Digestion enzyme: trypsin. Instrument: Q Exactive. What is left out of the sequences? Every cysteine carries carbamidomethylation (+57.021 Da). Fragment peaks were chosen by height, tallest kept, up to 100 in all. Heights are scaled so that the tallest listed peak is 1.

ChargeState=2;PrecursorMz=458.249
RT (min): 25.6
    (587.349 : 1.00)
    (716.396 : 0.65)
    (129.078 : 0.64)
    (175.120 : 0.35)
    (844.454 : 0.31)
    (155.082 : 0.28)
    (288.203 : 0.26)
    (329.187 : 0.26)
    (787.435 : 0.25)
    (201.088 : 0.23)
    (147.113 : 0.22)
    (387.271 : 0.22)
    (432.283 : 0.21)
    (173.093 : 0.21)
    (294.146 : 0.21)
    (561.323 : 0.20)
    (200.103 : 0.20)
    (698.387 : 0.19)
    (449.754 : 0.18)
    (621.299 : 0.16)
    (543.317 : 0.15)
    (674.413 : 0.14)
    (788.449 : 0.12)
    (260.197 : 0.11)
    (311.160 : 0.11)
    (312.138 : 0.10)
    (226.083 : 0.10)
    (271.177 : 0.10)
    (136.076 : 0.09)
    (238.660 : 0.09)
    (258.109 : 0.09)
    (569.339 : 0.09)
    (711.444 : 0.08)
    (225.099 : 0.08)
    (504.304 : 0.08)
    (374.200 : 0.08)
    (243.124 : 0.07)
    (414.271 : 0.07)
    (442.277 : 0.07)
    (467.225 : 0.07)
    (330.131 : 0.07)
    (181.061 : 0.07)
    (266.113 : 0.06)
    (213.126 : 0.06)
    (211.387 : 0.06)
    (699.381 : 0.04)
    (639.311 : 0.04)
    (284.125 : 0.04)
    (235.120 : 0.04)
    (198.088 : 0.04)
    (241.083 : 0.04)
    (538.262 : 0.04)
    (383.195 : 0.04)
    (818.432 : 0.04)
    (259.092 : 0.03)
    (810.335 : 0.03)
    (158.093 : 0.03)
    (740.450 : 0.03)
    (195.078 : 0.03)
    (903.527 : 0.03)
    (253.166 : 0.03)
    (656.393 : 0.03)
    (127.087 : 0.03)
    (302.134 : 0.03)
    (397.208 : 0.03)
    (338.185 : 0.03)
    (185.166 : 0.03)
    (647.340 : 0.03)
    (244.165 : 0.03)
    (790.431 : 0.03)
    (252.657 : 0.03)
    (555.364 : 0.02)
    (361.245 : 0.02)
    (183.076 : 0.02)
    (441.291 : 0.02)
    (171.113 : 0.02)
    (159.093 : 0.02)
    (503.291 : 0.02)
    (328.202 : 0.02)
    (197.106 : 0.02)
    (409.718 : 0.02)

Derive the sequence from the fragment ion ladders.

Precursor neutral mass is 914.483 Da (m/z 458.249, charge state 2+).

In the y series, reading runs from the C-terminus and begins at water plus a proton (19.018):
y1 175.120: +156.102 = R
y2 288.203: +113.083 = L/I
y3 387.271: +99.068 = V
y5 587.349: +200.078 = a gap that could be A + E
y6 716.396: +129.047 = E
y7 787.435: +71.039 = A
y8 844.454: +57.019 = G
Between the last y ion and the whole peptide (MH+): 71.04 = A

What the steps support is AGAE<gap 200.078>VLR; they leave the rest open. Each L may be isoleucine.

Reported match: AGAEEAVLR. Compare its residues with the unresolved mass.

The gap of 200.078 is EA, calculated 200.080.
The whole peptide comes to 914.482 Da, against 914.483 measured.

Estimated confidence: near certain
Annotation:
y1-NH3: 158.093
y1: 175.120
b3: 200.103
int GAE: 258.109
y2-NH3: 271.177
y2: 288.203
int AEE: 330.131
y3: 387.271
y5-H2O: 569.339
y5: 587.349
y6-H2O: 698.387
y6: 716.396
y7: 787.435
y8: 844.454
Probably mixed in: QNIEATIK [z=2] - y1 147.113, y2 260.197, y3 361.245, y4 432.283, y5 561.323, y6 674.413, y7 788.449